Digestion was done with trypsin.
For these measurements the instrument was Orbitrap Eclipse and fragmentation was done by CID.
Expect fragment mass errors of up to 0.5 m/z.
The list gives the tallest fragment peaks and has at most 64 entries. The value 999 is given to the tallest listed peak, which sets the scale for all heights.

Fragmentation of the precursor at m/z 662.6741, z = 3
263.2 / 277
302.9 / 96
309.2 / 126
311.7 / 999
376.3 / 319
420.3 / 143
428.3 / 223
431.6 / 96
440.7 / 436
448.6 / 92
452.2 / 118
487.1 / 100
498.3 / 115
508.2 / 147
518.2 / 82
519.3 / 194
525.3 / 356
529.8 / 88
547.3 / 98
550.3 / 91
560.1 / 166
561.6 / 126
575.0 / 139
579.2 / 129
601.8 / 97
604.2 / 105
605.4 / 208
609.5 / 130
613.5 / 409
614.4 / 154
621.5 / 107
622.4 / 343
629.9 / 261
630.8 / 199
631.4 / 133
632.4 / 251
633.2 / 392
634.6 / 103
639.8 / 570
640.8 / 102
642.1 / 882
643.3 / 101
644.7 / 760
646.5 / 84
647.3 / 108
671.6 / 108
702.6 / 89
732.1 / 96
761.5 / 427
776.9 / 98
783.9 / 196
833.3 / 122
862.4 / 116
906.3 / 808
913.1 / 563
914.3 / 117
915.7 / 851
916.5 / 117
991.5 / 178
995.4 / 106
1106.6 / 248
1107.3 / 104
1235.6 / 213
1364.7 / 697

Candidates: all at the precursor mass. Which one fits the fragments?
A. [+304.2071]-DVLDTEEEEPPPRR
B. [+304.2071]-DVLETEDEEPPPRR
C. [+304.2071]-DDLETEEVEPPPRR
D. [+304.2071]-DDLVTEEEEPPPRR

Which one? B, [+304.2071]-DVLETEDEEPPPRR.

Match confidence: 0.99
What each peak is: [(263.2, "y4(2+)"), (311.7, "y5(2+)"), (376.3, "y6(2+)"), (420.3, "b1"), (428.3, "y3"), (440.7, "y7(2+)"), (452.2, "y11(3+)"), (498.3, "y8(2+)"), (519.3, "b2"), (525.3, "y4"), (605.4, "y5-NH3"), (609.5, "b8-H2O(2+)"), (613.5, "y10(2+)"), (622.4, "y5"), (632.4, "b3"), (761.5, "b4"), (783.9, "y13(2+)"), (862.4, "b5 or y7-H2O"), (906.3, "b13(2+)"), (991.5, "b6"), (995.4, "y8"), (1106.6, "b7"), (1235.6, "b8"), (1364.7, "b9")]